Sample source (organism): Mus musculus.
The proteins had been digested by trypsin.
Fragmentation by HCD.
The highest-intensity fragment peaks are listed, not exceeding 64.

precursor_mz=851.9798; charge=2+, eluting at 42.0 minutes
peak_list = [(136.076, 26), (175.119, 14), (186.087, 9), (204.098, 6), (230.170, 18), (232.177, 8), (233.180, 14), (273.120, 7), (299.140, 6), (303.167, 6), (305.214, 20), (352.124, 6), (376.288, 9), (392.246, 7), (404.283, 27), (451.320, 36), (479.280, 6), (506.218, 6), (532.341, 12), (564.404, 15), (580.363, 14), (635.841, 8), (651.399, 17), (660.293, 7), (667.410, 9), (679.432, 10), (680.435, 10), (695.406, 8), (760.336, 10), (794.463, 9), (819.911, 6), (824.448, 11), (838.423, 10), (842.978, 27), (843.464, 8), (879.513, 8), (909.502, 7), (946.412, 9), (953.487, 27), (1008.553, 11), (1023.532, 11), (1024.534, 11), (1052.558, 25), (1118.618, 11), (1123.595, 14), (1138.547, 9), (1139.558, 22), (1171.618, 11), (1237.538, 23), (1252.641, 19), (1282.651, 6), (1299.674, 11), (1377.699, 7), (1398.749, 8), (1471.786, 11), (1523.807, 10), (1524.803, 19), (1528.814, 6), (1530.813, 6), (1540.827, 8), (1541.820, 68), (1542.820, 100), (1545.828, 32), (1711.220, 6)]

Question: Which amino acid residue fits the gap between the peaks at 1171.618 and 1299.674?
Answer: That is a gap of 128.056, so it matches glutamine (Q) (residue mass 128.059).

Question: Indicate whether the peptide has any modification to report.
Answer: Yes, specifically a TMTpro tag on the N-terminus and a TMTpro tag on K9.

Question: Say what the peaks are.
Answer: 451.320 y1, 580.363 y2, 651.399 y3, 879.513 y5, 1008.553 y6, 1171.618 y7, 1299.674 y8, 404.283 b1, 532.341 b2, 695.406 b3, 824.448 b4, 953.487 b5, 1052.558 b6, 1123.595 b7, 1252.641 b8, 1282.651 y8-NH3, 376.288 a1, 667.410 a3, 842.978 p-H2O 2+, 843.464 p-NH3 2+, 136.076 immonium Y, 305.214 tag ion

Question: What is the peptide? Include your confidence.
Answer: {"[+304.2071]-VQYEEVAEK[+304.2071]": "secure"}

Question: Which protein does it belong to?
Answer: Vacuolar protein sorting-associated protein 52 homolog (Vps52, Q8C754), residues 310 to 318.